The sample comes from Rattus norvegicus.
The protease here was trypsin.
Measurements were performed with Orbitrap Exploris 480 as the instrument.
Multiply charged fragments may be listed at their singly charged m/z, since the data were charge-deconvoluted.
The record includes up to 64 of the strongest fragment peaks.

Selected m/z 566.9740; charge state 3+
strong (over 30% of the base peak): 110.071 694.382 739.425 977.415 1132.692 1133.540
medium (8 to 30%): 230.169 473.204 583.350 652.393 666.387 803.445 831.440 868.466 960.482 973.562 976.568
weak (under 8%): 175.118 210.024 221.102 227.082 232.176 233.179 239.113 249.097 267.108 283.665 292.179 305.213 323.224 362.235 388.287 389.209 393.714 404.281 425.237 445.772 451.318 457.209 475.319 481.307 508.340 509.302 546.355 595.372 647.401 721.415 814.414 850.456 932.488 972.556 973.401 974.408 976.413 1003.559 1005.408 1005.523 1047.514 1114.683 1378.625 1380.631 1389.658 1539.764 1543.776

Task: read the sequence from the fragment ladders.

The precursor is at m/z 566.9740, its charge is 3+, and its neutral mass is 1697.900 Da.

y series, read from the C-terminus, beginning at water plus a proton (19.018):
y1 451.318: +432.300 = K(+304.21)
y2 508.340: +57.022 = G
y3 595.372: +87.032 = S
y4 652.393: +57.021 = G
y5 739.425: +87.032 = S
y6 868.466: +129.041 = E
y7 1005.523: +137.057 = H
From the final y ion to the whole peptide (MH+): 693.38 = a gap that this step does not resolve

b series from the N-terminal end, starting value H+ (1.007):
b1 362.235: +361.228 = G with the terminal +304.21
b2 509.302: +147.067 = F
b4 694.382: +185.080 = a gap consistent with A + N, or G + Q
b5 831.440: +137.058 = H
b6 960.482: +129.042 = E
b7 1047.514: +87.032 = S

Sequence with mass gaps: [+304.2071]-GF[185.080]HESGSGK[+304.2071].

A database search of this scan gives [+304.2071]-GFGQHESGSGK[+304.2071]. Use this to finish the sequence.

185.080 = GQ (calculated 185.080)
Peptide mass: 1697.898 Da (calculated).

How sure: 99%
Peaks accounted for: 451.32 [y1+], 508.34 [y2+], 595.37 [y3+], 652.39 [y4+], 739.43 [y5+], 868.47 [y6+], 1005.52 [y7+], 362.24 [b1+], 509.30 [b2+], 694.38 [b4+], 831.44 [b5+], 960.48 [b6+], 1047.51 [b7+], 721.42 [y5-H2O+], 850.46 [y6-H2O+], 814.41 [b5-NH3+], 481.31 [a2+], 666.39 [a4+], 803.45 [a5+], 932.49 [a6+], 239.11 [internal HE-CO], 249.10 [internal HE-H2O], 267.11 [internal HE], 110.07 [imm. H], 305.21 [cleaved tag]